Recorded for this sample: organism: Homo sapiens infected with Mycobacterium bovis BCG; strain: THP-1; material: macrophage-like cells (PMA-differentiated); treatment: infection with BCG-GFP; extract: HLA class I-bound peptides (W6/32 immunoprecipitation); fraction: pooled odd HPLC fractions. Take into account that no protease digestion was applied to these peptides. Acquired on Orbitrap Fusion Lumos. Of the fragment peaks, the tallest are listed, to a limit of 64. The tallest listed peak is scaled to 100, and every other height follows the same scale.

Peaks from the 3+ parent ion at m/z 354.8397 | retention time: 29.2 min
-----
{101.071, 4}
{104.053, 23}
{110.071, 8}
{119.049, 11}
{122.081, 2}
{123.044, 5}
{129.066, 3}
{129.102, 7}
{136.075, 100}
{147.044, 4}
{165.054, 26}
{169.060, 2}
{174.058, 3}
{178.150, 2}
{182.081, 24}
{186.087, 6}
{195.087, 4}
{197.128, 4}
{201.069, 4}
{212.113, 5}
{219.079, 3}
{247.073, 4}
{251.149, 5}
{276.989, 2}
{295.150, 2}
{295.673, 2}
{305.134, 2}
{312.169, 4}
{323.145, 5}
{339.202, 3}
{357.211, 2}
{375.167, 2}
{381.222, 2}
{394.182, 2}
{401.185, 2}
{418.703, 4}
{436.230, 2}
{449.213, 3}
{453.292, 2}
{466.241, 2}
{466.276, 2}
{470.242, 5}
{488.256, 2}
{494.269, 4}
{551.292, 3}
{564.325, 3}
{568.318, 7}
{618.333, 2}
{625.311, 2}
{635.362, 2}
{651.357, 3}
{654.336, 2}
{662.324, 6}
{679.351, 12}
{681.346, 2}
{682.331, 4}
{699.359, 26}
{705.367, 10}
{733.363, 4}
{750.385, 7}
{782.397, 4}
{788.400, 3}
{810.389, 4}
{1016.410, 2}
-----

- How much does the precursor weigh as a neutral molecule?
  1061.497 Da, found by subtracting 1.00728 from the m/z and multiplying the difference by 3.

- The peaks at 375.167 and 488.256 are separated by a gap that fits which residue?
  The gap amounts to 113.089; the matching residue is leucine or isoleucine (L/I) at residue mass 113.084.

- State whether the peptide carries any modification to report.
  Nope.

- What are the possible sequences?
  1) MDKIHGQAY - confident

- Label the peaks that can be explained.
  - 101.071: Imm-Q
- 104.053: Imm-M
- 110.071: Imm-H
- 136.075: Imm-Y
- 182.081: y1
- 186.087: int(GQ)
- 195.087: int(HG)
- 219.079: a2
- 247.073: b2
- 251.149: int(IH)
- 323.145: int(HGQ)
- 357.211: int(DKI)
- 375.167: b3
- 394.182: int(HGQA)
- 436.230: int(IHGQ)
- 470.242: b4-H2O
- 488.256: b4
- 494.269: int(DKIH)
- 625.311: b5
- 654.336: a6
- 682.331: b6
- 782.397: a7
- 810.389: b7

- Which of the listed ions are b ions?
  b2, b3, b4, b5, b6 and b7.

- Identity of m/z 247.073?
  Assignment for m/z 247.073: b2, i.e. the first 2 residues (MD), charge 1+.

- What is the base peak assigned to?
  Ion: Imm-Y. m/z: 136.075. Corresponds to the immonium ion of tyrosine.